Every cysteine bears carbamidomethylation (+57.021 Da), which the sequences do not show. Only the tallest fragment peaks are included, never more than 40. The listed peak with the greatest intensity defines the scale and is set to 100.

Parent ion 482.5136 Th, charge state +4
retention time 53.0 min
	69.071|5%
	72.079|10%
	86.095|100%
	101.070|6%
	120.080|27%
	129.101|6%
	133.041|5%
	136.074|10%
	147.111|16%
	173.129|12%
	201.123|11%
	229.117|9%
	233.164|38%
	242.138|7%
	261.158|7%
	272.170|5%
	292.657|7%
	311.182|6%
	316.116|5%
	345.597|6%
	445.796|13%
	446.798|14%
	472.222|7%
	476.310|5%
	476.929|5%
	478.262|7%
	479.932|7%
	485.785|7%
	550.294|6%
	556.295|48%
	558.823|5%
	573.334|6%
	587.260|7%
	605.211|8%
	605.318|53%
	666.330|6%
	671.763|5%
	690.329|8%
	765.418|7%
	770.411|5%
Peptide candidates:
#1 IFGATHAINALKEDAVEK 90%
Mods: none; Precursor mass error: +2.2 ppm; Bond coverage: 5 of 17; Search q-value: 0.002; Protein: Succinate-semialdehyde dehydrogenase (Acetylating) (L484_013106, W9RCD5); Location: 322-339; Observed mass: 1926.025 Da
Fragment ions:
mz,ion
86.095,imm L/I
605.318,y_17 3+
556.295,y_16 3+
233.164,a_2
120.080,imm F
147.111,y_1
201.123,int. VE-CO
72.079,imm V
229.117,int. VE
690.329,y_6
479.932,y_13 3+
261.158,b_2
129.101,y_1-H2O
316.116,int. EDA

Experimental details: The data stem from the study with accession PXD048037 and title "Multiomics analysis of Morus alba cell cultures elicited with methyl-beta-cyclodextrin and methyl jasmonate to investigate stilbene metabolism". The analysed material came from Morus alba. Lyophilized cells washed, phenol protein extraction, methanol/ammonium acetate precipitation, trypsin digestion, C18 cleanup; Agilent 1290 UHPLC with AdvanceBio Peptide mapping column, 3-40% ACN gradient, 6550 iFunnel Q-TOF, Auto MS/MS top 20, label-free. Recorded for this sample: material: suspension culture cells; extract: total protein, phenol extraction, tryptic digest; time: 48 h. Proteins were proteolysed with trypsin. The measurements used 6550 iFunnel Q-TOF LC/MS as the mass spectrometer and CID for fragmentation.